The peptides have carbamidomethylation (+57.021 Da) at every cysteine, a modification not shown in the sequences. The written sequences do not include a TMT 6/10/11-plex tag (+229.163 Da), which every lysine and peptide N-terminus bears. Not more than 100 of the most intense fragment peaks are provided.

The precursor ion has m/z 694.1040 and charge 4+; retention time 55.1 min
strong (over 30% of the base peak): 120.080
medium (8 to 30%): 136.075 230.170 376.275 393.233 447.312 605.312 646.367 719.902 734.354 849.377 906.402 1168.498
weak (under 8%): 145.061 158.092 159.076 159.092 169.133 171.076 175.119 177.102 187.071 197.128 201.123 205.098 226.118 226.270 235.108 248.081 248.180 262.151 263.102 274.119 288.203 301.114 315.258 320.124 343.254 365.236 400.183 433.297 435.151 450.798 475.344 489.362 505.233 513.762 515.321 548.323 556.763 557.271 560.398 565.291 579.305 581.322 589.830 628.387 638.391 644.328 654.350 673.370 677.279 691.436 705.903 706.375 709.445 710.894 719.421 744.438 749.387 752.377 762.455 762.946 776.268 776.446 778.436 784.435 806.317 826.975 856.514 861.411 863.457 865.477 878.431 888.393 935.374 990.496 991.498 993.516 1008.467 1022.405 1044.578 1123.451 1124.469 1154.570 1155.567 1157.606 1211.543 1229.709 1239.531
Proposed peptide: EALKEFDFLVTSEEGDNESR
Estimated probability: 99%
Competing matches: n/a
PTMs: only the fixed ones | Matched intensity: 39% | Bond coverage: 13 of 19 | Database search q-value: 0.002 | From protein: Striatin (STRN, O43815) | Protein positions: 283-302 | Taxon: Homo sapiens | Measured neutral mass: 2772.387 Da | Residues whose order the peaks leave open: E1-K4, F6-D7, G15-D16, N17-E18
Peak annotations:
- imm. F, 120.080
- y1-NH3, 158.092
- y1, 175.119
- whole tag, 230.170
- y2, 262.151
- b4++, 450.798
- y4, 505.233
- b5++, 515.321
- b7++, 646.367
- y6, 677.279
- b8-H2O++, 710.894
- b8++, 719.902
- b9++, 776.446
- y7, 806.317
- y8, 935.374
- y9, 1022.405
- y10, 1123.451

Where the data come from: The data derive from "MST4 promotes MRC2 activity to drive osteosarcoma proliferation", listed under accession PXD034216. The sample under study is from Homo sapiens. Protein digestion was performed with trypsin. Recorded with HCD fragmentation (instrument: Orbitrap Fusion).